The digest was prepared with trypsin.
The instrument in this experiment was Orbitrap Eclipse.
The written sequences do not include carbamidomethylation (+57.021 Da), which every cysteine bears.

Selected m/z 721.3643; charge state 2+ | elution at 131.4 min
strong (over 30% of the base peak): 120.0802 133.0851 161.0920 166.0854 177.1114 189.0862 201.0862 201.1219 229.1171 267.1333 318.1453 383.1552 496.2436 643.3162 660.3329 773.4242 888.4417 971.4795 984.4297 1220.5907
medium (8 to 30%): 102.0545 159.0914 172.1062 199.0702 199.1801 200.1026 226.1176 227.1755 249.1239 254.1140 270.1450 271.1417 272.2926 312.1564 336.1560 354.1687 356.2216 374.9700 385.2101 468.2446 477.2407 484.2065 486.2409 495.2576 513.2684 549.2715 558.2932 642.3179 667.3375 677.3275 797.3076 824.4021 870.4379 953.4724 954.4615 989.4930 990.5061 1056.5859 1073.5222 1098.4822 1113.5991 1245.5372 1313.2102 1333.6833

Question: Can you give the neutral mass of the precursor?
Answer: First m/z − 1.00728, then × 2: 1440.714 Da.

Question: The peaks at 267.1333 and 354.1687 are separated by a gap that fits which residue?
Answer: Here the gap is 87.0354, a match for serine (S) with its residue mass of 87.0320.

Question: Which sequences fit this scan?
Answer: QAAELFLDTVSTF
Confidence: 0.99

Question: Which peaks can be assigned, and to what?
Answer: 166.0854 -> y1; 267.1333 -> y2; 354.1687 -> y3; 200.1026 -> b2; 271.1417 -> b3; 513.2684 -> b5; 660.3329 -> b6; 773.4242 -> b7; 888.4417 -> b8; 989.4930 -> b9; 249.1239 -> y2-H2O; 336.1560 -> y3-H2O; 254.1140 -> b3-NH3; 383.1552 -> b4-NH3; 495.2576 -> b5-H2O; 496.2436 -> b5-NH3; 642.3179 -> b6-H2O; 643.3162 -> b6-NH3; 870.4379 -> b8-H2O; 971.4795 -> b9-H2O; 172.1062 -> a2; 161.0920 -> internal-ST-CO; 189.0862 -> internal-ST; 201.0862 -> internal-AE; 201.1219 -> internal-TV; 229.1171 -> internal-LD; 385.2101 -> internal-AAEL; 102.0545 -> Imm-E; 120.0802 -> Imm-F

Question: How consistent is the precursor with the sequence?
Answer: That is an error of +0.3 ppm, since the calculated m/z is 721.3641.